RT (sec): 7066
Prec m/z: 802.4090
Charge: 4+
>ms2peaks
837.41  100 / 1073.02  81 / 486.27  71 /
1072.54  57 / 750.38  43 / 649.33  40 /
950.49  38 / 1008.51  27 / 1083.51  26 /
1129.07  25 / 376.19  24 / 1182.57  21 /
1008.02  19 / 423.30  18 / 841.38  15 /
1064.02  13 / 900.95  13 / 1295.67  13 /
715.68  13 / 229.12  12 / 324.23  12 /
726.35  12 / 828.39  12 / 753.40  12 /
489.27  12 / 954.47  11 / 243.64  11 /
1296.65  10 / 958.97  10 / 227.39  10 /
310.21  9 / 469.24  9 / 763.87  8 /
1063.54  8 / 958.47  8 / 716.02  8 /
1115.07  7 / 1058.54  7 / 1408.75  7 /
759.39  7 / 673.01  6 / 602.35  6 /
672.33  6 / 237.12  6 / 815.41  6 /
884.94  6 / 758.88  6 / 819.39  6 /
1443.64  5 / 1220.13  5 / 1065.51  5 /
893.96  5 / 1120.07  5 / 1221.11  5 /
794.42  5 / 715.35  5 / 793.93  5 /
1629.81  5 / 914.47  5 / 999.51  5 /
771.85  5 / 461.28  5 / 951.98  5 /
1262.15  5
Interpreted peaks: b2 (229.12); y4 2+ (243.64); b3 (376.19); a4 (461.28); y4-NH3 (469.24); y4 (486.27); b4 (489.27); b5 (602.35); y5 (649.33); b18 3+ (672.33); b19 3+ (715.35); y6 (750.38); b13 2+ (758.88); b14 2+ (815.41); y7-H2O (819.39); y7 (837.41); b16 2+ (900.95); y16 2+ (914.47); y8 (950.49); b18-NH3 2+ (999.51); b18 2+ (1008.02); b18 2+ isotope (1008.51); b19-H2O 2+ (1063.54); b19-NH3 2+ (1064.02); b19 2+ (1072.54); b20-H2O 2+ (1120.07); b20 2+ (1129.07); b22-H2O 2+ (1220.13); b14 (1629.81)
Best candidate: LDFILVTHTHSDHIGNVDELLSTYPVDR
Estimated confidence: 99%
Modifications: none | Elemental formula: C143H220N38O46 | Calculated mass: 3205.6044 Da | Precursor error: +0.8 ppm | Intensity explained: 60% | Cleavages seen: 15 of 27 | Protein match: Choline binding protein E (cbpE, A0A0H2ZNT8) | Protein positions: 103-130 | Taxon: Streptococcus pneumoniae | Measured neutral mass: 3205.607 Da | Order not shown by the fragments: L1-D2, V6-D12, G15-N16, V17-D18, P25-R28

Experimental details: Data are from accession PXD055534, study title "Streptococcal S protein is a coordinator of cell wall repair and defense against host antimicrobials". In terms of species, the sample is from Streptococcus pneumoniae D39. Digestion of the proteins employed trypsin. Measurements were performed with Orbitrap Exploris 480 as the instrument.